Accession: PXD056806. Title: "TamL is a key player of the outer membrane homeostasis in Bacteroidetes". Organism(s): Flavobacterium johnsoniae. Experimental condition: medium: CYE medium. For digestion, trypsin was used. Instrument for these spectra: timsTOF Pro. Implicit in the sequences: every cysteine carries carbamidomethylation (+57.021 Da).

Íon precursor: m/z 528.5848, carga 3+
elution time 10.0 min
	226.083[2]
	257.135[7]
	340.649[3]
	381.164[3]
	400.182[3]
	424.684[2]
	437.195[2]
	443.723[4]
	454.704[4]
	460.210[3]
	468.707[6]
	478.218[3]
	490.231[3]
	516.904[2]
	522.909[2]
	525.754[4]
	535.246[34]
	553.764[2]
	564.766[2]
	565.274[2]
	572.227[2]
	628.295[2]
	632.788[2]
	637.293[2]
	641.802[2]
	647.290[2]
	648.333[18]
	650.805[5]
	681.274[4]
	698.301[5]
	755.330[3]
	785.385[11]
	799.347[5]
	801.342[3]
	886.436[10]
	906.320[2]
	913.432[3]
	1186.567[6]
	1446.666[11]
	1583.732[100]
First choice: HFNGNQTHIGTSDR
Est. probability: 99%
Modifications: none
Monoisotopic mass: 1582.7237 Da
Intensity explained: 82%
Cleavages seen: 7 of 13
Source protein: CarboxypepD_reg-like domain-containing protein (SAMN05444388_103111, A0A1M5KKC6)
Taxon: Flavobacterium johnsoniae
Precursor neutral mass: 1582.733 Da
Peak assignments: 1583.732 prec; 535.246 y5; 648.333 y6; 785.385 y7; 1446.666 y13; 886.436 y8; 257.135 a2; 468.707 b8++; 799.347 b7; 698.301 b6; 443.723 y8++; 681.274 b6-NH3; 381.164 b3-H2O; 400.182 b7++; 460.210 y4-H2O; 478.218 y4; 340.649 b6-H2O++; 522.909 prec-NH3+++; 564.766 y10++; 641.802 y12-NH3++; 553.764 b10++